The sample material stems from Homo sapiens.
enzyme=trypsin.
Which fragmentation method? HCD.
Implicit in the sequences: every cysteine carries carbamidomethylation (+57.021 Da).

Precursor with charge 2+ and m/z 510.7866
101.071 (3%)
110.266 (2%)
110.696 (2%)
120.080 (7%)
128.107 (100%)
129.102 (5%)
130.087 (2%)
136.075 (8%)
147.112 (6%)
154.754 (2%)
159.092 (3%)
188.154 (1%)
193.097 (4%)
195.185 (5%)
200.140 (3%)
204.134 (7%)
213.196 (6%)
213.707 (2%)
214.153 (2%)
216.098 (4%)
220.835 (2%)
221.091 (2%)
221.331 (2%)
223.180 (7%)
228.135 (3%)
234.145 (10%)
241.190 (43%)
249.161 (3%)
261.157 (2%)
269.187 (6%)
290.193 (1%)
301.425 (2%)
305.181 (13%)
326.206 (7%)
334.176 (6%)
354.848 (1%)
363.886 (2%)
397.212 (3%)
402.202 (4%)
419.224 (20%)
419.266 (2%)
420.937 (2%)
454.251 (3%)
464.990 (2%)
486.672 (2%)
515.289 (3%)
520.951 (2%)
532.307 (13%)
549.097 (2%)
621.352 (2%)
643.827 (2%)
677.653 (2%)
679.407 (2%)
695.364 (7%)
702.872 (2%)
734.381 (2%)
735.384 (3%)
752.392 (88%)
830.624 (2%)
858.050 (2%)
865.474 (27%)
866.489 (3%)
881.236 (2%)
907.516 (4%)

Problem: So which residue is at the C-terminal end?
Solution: Lysine, K.

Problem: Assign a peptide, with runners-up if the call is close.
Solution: (ac)-ILGYINTGK 99%

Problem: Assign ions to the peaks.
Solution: 128.107: a(1); 129.102: y(1)-H2O; 130.087: y(1)-NH3; 136.075: Y immonium; 147.112: y(1); 193.097: int. GY-CO; 200.140: int. IN-CO; 204.134: y(2); 216.098: int. NT; 221.091: int. GY; 228.135: int. IN; 241.190: a(2); 269.187: b(2); 305.181: y(3); 326.206: b(3); 334.176: int. LGY; 402.202: y(4)-NH3; 419.224: y(4); 532.307: y(5); 695.364: y(6); 734.381: y(7)-H2O; 752.392: y(7); 865.474: y(8)

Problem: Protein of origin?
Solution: Aldehyde dehydrogenase, mitochondrial (ALDH2, P05091), residues 370 to 378.